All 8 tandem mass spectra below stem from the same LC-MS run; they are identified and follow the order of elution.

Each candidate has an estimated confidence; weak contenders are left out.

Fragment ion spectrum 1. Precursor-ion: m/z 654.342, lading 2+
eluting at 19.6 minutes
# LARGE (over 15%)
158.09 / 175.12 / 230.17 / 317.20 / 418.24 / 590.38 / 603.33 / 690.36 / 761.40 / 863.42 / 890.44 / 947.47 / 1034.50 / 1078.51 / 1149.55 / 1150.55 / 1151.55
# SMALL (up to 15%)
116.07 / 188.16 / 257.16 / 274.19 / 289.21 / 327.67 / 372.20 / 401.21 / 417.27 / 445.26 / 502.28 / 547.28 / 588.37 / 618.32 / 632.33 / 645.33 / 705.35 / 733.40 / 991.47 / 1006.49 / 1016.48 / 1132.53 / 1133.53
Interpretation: (+229.16)-SQGTSAEGSVR
Probability: 0.99
Peak labels:
158.09,y1-NH3
175.12,y1
230.17,intact tag
257.16,y2-NH3
274.19,y2
289.21,a1
317.20,b1
401.21,y4-NH3
417.27,a2
418.24,y4
445.26,b2
502.28,b3
547.28,y5
603.33,b4
618.32,y6
645.33,prec-H2O^2+
690.36,b5
705.35,y7
733.40,a6
761.40,b6
863.42,y9
890.44,b7
947.47,b8
991.47,y10
1006.49,a9
1016.48,b9-H2O
1034.50,b9

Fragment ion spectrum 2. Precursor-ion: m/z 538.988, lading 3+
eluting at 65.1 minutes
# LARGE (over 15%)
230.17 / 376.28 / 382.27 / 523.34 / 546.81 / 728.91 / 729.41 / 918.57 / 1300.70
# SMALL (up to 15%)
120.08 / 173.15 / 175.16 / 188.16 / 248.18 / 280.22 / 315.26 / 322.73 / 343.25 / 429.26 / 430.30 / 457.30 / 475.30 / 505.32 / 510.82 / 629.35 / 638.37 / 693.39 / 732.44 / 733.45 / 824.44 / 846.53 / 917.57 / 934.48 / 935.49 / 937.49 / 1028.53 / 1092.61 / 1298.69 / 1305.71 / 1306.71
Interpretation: (+229.16)-K(+229.16)GFGEDFK(+229.16)
Probability: 0.99
Peak labels:
120.08,imm F
230.17,intact tag
322.73,b2^2+
376.28,y1
523.34,y2
546.81,b6^2+
638.37,y3
824.44,y5
1028.53,y7
1092.61,b6

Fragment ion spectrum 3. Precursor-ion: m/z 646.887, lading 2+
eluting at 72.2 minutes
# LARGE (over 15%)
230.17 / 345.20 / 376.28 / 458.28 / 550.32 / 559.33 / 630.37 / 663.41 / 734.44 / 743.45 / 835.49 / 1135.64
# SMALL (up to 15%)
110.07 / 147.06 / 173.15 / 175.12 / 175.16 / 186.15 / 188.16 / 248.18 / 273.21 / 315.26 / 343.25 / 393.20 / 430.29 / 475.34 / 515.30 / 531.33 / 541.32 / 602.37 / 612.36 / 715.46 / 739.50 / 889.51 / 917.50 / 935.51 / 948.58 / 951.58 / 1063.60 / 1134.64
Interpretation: [+229.1629]-DLTALC[+71.0371]K[+229.1629]
Probability: 0.90
Peak labels:
230.17,intact tag
345.20,b1
376.28,y1
430.29,a2
458.28,b2
531.33,a3
541.32,b3-H2O
550.32,y2
559.33,b3
602.37,a4
612.36,b4-H2O
630.37,b4
663.41,y3
715.46,a5
734.44,y4
743.45,b5
835.49,y5
889.51,a6
917.50,b6
948.58,y6

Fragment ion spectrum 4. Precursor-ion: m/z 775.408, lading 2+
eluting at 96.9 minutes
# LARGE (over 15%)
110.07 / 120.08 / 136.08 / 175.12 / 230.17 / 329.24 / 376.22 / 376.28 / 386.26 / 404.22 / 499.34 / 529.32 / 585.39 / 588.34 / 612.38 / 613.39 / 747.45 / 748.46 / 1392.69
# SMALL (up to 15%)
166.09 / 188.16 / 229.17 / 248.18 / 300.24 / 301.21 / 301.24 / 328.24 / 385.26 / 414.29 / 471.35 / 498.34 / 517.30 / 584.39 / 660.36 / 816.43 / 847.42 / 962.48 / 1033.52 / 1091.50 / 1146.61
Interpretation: [+229.1629]-C[+71.0371]LAPMMSEVIR
Probability: 0.90
Peak labels:
175.12,y1
230.17,intact tag
376.22,a1
404.22,b1
517.30,b2
588.34,b3
816.43,b5
847.42,y7-H2O
962.48,y8
1033.52,y9
1146.61,y10

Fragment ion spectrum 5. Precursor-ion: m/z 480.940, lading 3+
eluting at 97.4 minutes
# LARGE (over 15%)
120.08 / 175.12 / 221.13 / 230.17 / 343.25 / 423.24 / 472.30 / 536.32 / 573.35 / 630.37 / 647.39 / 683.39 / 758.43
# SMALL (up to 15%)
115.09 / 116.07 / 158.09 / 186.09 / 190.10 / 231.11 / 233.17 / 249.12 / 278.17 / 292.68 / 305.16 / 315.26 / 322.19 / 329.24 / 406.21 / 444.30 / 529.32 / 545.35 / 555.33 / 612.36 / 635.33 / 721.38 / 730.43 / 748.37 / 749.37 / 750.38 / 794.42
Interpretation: (+229.16)-LETGQFLTFR
Probability: 0.99
Peak labels:
120.08,imm F
158.09,y1-NH3
175.12,y1
186.09,internal GQ
221.13,internal TF-CO
230.17,intact tag
231.11,internal TF-H2O
249.12,internal TF
305.16,y2-NH3
315.26,a1
322.19,y2
343.25,b1
406.21,y3-NH3
423.24,y3
444.30,a2
472.30,b2
536.32,y4
545.35,a3
555.33,b3-H2O
573.35,b3
612.36,b4-H2O
630.37,b4
683.39,y5
730.43,a5
758.43,b5
794.42,y6-NH3

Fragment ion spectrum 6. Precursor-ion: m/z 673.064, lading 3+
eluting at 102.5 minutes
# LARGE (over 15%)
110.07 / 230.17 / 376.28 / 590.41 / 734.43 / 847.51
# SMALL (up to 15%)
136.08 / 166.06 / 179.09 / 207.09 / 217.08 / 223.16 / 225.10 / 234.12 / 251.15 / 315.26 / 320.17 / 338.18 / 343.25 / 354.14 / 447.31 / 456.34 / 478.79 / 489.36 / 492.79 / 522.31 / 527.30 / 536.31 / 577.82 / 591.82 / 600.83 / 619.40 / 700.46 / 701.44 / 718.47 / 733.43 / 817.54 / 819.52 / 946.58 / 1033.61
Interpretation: (+229.16)-ILYDLHSEVQTLK(+229.16)
Probability: 0.99
Peak labels:
110.07,imm H
136.08,imm Y
207.09,internal HS-H2O
217.08,internal SE
223.16,internal LH-CO
225.10,internal HS
230.17,intact tag
251.15,internal LH
315.26,a1
320.17,internal LHS-H2O
338.18,internal LHS
343.25,b1
354.14,internal HSE
376.28,y1
456.34,b2
489.36,y2
492.79,b6^2+
527.30,b7-H2O^2+
536.31,b7^2+
590.41,y3
591.82,b8-H2O^2+
600.83,b8^2+
619.40,b3
700.46,y4-H2O
701.44,y4-NH3
718.47,y4
734.43,b4
817.54,y5
819.52,a5
847.51,b5
946.58,y6
1033.61,y7

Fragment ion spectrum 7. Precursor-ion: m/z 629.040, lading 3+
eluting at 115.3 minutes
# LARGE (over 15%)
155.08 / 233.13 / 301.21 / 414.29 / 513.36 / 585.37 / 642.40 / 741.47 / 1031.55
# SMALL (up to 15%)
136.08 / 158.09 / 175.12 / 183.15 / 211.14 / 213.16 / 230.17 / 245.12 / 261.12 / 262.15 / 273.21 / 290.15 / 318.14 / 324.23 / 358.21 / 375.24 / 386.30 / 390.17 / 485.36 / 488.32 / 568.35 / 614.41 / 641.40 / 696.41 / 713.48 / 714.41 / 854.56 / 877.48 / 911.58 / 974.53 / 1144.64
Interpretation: (+229.16)-ALVEVLGPYEPLLSR
Probability: 0.99
Peak labels:
136.08,imm Y
155.08,internal GP
158.09,y1-NH3
175.12,y1
183.15,internal PL-CO
211.14,internal PL
213.16,internal LV
230.17,intact tag
233.13,internal PY-CO
245.12,y2-NH3
261.12,internal PY
262.15,y2
273.21,a1
301.21,b1
318.14,internal GPY
324.23,internal PLL
358.21,y3-NH3
375.24,y3
386.30,a2
390.17,internal PYE
414.29,b2
485.36,a3
488.32,y4
513.36,b3
568.35,y5-NH3
585.37,y5
614.41,a4
642.40,b4
696.41,y6-H2O
713.48,a5
714.41,y6
741.47,b5
854.56,b6
877.48,y7
911.58,b7
974.53,y8
1031.55,y9
1144.64,y10

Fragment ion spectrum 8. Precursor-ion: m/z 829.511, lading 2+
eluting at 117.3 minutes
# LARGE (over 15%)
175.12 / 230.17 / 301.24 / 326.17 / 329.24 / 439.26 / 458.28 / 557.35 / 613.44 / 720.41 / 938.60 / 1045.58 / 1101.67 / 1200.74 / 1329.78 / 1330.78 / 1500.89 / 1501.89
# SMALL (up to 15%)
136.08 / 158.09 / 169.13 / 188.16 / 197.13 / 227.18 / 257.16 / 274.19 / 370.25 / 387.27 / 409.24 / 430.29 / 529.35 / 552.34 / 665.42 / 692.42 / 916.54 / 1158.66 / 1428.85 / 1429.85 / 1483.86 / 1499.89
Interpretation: (+229.16)-VEVYPVELLLVR
Probability: 0.99
Peak labels:
136.08,imm Y
158.09,y1-NH3
169.13,internal PV-CO
175.12,y1
197.13,internal PV
227.18,internal LL
230.17,intact tag
257.16,y2-NH3
274.19,y2
301.24,a1
326.17,internal PVE
329.24,b1
370.25,y3-NH3
387.27,y3
430.29,a2
439.26,internal PVEL
458.28,b2
529.35,a3
552.34,internal PVELL
557.35,b3
613.44,y5
665.42,internal PVELLL
692.42,a4
720.41,b4
916.54,b6
938.60,y8
1045.58,b7
1101.67,y9
1158.66,b8
1200.74,y10
1329.78,y11
1330.78,y11 isotope

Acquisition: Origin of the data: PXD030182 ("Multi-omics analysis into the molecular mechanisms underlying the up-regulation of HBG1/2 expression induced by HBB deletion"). In terms of species, the sample is from Homo sapiens. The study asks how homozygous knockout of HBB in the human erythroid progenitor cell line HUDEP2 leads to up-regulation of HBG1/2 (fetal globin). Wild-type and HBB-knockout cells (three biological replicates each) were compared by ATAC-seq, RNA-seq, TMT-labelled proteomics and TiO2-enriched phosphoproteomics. Sample details: strain: HUDEP2; material: cells; mixed conditions: wild type and HBB knockout. Digestion enzyme: trypsin. Instrument used: LTQ Orbitrap. Fragmentation used: HCD.